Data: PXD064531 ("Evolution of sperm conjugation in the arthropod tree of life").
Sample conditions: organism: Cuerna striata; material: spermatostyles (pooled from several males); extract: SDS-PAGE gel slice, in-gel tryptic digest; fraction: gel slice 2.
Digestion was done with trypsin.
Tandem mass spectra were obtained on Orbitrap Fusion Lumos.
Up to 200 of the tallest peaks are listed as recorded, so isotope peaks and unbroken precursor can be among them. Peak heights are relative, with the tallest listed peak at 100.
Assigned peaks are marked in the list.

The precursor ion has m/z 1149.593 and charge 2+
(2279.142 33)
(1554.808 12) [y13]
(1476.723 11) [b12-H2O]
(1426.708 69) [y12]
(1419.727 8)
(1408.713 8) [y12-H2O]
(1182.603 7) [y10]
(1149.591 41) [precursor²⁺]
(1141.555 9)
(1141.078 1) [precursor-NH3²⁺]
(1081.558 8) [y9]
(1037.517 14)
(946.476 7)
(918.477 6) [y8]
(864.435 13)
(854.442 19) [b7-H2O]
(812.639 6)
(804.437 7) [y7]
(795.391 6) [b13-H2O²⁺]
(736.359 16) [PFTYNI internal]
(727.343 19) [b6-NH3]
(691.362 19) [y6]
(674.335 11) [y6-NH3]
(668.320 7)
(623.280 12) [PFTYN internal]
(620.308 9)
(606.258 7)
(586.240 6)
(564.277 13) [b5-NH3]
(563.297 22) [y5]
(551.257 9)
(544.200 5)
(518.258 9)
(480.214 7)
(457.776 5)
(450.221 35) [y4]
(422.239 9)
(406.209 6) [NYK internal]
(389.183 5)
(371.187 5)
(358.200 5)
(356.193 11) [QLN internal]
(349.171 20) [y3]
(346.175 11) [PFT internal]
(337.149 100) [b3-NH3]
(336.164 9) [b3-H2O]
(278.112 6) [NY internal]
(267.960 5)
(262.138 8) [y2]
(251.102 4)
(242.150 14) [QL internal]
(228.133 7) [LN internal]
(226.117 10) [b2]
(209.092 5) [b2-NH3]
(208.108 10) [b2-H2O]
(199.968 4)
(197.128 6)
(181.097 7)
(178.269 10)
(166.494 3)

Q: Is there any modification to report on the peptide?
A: No, none to report.

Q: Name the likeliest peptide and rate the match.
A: QPQLNYKPFTYNIQLTSDK (99%)

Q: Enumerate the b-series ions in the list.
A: b2.